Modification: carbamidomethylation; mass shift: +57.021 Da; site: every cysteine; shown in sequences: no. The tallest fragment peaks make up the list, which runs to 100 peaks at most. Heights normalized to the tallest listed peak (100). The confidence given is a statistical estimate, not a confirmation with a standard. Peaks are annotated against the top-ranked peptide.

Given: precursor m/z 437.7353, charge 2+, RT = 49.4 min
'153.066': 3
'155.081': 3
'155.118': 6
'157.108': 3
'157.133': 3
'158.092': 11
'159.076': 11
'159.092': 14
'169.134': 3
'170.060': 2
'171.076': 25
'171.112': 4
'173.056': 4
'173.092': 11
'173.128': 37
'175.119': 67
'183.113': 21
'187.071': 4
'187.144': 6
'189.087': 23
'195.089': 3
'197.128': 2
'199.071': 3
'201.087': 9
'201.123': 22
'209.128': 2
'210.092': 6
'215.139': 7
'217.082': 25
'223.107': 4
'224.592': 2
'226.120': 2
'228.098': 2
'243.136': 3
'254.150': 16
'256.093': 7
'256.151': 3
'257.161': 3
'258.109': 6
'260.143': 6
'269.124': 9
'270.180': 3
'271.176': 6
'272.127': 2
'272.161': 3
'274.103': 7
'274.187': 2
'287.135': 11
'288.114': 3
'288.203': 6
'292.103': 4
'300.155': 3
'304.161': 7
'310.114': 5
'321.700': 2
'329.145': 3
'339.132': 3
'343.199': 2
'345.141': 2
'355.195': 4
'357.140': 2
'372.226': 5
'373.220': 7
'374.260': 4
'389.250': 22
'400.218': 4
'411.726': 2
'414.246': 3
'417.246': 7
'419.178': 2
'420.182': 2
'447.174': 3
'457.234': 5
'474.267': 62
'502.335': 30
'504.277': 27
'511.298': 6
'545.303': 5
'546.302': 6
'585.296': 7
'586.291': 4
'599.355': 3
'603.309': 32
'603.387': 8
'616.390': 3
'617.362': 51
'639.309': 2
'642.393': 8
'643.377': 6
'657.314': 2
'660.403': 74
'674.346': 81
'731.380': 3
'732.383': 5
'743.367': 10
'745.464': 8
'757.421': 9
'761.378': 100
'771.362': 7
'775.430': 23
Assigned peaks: 157.108 y1-H2O | 158.092 y1-NH3 | 159.076 internal SA | 171.112 internal GL | 173.092 internal AE-CO | 173.128 a2 | 175.119 y1 | 183.113 b2-H2O | 187.071 internal EG | 201.087 internal AE | 201.123 b2 | 215.139 internal LE-CO | 243.136 internal LE | 254.150 b3-H2O | 258.109 internal AEG | 272.161 b3 | 287.135 y2-NH3 | 300.155 internal EGL | 304.161 y2 | 345.141 internal SAEG | 400.218 y3-NH3 | 417.246 y3 | 474.267 y4 | 585.296 y5-H2O | 603.309 y5 | 657.314 y6-NH3 | 674.346 y6 | 743.367 y7-H2O | 761.378 y7
Best hit: LSAEGLER
Estimated probability: 99%
Mods: none
Calculated monoisotopic mass: 873.4556 Da
Precursor mass error: +0.5 ppm
Backbone bonds with an ion: 7 of 7
From protein: Pantothenate synthetase (panC, Q5LWR2)
Protein's organism: Ruegeria pomeroyi
Precursor neutral mass: 873.456 Da
Stretches of unproven order: none
Probably mixed in: HGDHEWGDVVR, 3+, precursor 436.20. Ions: 195.089 b2 | 274.187 y2 | 310.114 b3 | 447.174 b4 | 545.303 y5 | 731.380 y6

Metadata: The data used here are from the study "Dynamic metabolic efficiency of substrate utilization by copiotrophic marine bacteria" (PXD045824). Organisms in this study: Alteromonas macleodii and Ruegeria pomeroyi DSS-3. Recorded for this sample: strain: DSS-3; material: cells; medium: glucose + acetate. Proteins were cut into peptides with trypsin. What were the spectra measured on? Orbitrap Fusion.